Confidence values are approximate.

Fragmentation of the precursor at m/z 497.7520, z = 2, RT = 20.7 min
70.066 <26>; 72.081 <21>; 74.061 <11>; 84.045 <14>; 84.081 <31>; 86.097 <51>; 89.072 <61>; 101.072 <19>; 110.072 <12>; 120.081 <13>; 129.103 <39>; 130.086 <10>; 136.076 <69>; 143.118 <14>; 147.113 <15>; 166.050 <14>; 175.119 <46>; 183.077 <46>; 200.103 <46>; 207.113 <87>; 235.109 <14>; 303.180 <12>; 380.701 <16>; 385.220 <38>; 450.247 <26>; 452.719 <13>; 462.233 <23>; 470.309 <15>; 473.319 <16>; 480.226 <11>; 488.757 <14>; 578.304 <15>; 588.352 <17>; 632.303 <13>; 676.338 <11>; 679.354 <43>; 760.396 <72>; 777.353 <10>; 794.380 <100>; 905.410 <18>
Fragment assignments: a(2) (207.113) | y(7) (760.396) | immonium Y (136.076) | immonium L/I (86.097) | y(1)-H2O (129.103) | immonium K-NH3 (84.081) | y(8)(2+) (462.233) | y(5) (588.352) | y(7)(2+) (380.701) | y(4) (473.319) | y(1) (147.113) | b(2) (235.109) | y(1)-NH3 (130.086)
Peptide candidates:
1. AYGDDLGRK [very high, 99%]
Modifications: none
Likely also present: AQDTQFQR, charge 2, m/z 497.24; its peaks: y(1) (175.119) | b(2) (200.103) | y(2) (303.180) | y(3) (450.247) | y(4) (578.304) | y(5) (679.354) | y(6) (794.380)

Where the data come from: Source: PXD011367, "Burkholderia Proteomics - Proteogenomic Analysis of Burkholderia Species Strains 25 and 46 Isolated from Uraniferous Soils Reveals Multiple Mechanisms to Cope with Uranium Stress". Source species: Burkholderia sp. H5.7(2011). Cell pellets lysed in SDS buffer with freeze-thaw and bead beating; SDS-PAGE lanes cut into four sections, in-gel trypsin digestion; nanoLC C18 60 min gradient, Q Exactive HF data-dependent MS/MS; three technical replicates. Experimental condition: strain: SRS-46; genome: SAMN08567954; material: cells; treatment: uranyl nitrate; dose: 1000 µM uranium; time: 1 day; medium: 4 M medium with 0.04% yeast extract. Proteolytic enzyme: trypsin.